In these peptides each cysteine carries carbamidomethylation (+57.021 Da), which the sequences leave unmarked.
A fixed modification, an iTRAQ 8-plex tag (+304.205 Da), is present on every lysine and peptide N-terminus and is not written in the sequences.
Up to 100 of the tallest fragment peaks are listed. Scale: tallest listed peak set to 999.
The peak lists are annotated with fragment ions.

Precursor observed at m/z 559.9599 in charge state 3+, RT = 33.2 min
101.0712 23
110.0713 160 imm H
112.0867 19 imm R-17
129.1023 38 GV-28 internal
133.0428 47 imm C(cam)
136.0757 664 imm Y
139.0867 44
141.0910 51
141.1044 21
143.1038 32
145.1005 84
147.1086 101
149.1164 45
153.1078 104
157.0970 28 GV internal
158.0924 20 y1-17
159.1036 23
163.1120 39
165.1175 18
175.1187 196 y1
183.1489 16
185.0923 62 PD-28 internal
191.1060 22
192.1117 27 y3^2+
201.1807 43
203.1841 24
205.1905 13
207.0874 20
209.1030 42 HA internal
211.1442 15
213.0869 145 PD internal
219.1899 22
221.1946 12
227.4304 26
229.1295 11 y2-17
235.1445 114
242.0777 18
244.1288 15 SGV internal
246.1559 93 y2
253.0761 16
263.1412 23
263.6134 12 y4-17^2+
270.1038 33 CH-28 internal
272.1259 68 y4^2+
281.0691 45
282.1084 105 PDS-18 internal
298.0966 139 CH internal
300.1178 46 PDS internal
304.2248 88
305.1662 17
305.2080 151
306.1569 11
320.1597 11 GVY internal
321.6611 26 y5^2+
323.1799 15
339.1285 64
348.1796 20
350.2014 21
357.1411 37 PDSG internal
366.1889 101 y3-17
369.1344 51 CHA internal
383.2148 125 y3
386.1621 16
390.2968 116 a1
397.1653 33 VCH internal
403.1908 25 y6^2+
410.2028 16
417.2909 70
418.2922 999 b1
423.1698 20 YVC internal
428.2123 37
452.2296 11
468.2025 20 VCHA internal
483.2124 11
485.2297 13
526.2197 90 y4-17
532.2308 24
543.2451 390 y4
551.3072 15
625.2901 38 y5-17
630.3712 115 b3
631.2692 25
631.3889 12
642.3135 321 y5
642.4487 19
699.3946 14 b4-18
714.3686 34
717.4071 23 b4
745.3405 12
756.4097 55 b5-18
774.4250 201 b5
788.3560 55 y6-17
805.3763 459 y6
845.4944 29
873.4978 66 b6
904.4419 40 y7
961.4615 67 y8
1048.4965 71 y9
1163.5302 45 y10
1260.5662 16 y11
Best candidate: LPDSGVYVCHAR
P(correct): 0.99
Backbone bonds with an ion: 11 of 11
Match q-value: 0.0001
Residues the ladder does not order: none

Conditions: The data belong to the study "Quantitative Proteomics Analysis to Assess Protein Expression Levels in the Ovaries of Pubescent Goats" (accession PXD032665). Source organism: Capra hircus. Conditions of this sample: strain: Anhui white goat; material: ovary; itraq mix: prepubertal and pubertal ovaries. Cleavage enzyme: trypsin. The mass spectrometer was Q Exactive HF.